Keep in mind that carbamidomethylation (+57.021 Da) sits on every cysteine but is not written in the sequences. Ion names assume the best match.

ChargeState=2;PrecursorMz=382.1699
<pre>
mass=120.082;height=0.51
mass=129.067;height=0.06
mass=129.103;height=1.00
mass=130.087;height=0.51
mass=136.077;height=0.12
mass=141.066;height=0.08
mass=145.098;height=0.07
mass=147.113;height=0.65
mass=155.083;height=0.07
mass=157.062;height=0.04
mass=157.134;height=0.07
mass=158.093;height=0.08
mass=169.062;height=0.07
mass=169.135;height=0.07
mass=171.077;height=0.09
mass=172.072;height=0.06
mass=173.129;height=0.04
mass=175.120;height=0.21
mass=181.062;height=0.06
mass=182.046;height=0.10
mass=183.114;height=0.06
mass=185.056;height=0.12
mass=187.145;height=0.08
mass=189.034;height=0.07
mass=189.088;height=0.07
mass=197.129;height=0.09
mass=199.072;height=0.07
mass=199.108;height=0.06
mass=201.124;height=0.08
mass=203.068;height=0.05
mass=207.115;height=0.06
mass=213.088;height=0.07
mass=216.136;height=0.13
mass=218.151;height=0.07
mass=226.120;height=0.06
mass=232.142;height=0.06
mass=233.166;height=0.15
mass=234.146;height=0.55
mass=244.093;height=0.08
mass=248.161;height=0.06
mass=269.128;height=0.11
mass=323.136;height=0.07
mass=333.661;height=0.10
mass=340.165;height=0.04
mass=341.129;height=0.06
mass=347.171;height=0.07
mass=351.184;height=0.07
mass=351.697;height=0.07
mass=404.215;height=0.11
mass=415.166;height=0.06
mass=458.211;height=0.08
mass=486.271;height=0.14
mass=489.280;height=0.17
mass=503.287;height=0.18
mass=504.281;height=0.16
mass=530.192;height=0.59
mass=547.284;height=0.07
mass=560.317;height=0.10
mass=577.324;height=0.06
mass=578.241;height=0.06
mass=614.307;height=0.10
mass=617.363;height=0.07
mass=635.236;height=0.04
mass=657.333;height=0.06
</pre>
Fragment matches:
m/z 129.10: y1-H2O
m/z 130.09: y1-NH3
m/z 147.11: y1
m/z 213.09: b2
m/z 216.14: y2-H2O
m/z 234.15: y2
m/z 347.17: y3-H2O
m/z 415.17: int. PEGM
m/z 530.19: b5
Top hit: DPEGMSK
Estimated confidence: 0.80
Other possibilities: other - 0.20
Neutral mass: 762.325 Da

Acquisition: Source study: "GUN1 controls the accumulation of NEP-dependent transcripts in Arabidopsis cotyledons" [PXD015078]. Source species: Arabidopsis thaliana. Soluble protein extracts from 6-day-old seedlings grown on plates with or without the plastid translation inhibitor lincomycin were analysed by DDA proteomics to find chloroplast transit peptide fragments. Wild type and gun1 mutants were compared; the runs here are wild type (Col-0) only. Experimental condition: strain: Col-0; genotype: wild type; material: seedlings (cotyledons); treatment: lincomycin; time: 6 days after sowing; extract: soluble protein fraction. Protease for the digest: trypsin. For these measurements the instrument was Q Exactive.